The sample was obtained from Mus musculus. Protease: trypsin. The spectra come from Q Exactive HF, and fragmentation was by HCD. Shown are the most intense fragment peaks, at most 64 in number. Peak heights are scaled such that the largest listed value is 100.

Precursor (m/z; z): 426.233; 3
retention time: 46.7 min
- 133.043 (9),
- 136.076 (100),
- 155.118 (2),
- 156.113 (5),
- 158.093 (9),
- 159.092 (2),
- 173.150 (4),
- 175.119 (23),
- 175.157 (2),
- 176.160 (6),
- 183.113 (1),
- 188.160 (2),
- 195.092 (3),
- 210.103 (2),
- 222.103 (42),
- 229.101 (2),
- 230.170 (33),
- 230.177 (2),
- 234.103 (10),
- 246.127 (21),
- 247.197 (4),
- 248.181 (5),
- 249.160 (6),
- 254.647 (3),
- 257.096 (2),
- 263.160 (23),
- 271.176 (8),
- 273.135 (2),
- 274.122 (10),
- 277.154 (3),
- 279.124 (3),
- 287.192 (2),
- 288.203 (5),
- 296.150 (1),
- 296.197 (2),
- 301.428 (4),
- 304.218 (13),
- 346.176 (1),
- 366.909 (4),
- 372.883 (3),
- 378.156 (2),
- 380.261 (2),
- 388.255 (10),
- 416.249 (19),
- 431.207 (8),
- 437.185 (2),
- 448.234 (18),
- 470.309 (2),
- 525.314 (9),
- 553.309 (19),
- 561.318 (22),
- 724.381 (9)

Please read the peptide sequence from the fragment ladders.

A neutral mass of 1275.677 Da follows from the precursor at m/z 426.233 with charge 3+.

Reading from the C-terminal end, the y series starts at water plus a proton (19.018):
y1 175.119: +156.101 = R
y2 288.203: +113.084 = L/I
y3 448.234: +160.031 = C(+57.02)
y4 561.318: +113.084 = L/I
y5 724.381: +163.063 = Y
Step from the final y ion to the whole peptide (MH+): 552.30 = possibly H + W, after taking off the terminal +229.16

From the N-terminus, the b series, with one proton (1.007) as its origin:
b1 416.249: +415.242 = W with the terminal +229.16
b2 553.309: +137.060 = H

Calculated mass 1275.675 Da; matched peptide [TMT6plex]-WHYLC[Carbamidomethyl]LR. The ladders do not distinguish L from I.

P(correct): 0.99
Ions assigned:
175.119 y1
288.203 y2
448.234 y3
561.318 y4
724.381 y5
416.249 b1
553.309 b2
277.154 b2²⁺
158.093 y1-NH3
271.176 y2-NH3
431.207 y3-NH3
388.255 a1
525.314 a2
246.127 internal-LC[Carbamidomethyl]-CO
274.122 internal-LC[Carbamidomethyl]
437.185 internal-YLC[Carbamidomethyl]
133.043 immonium C(cam)
136.076 immonium Y
159.092 immonium W
230.170 tag ion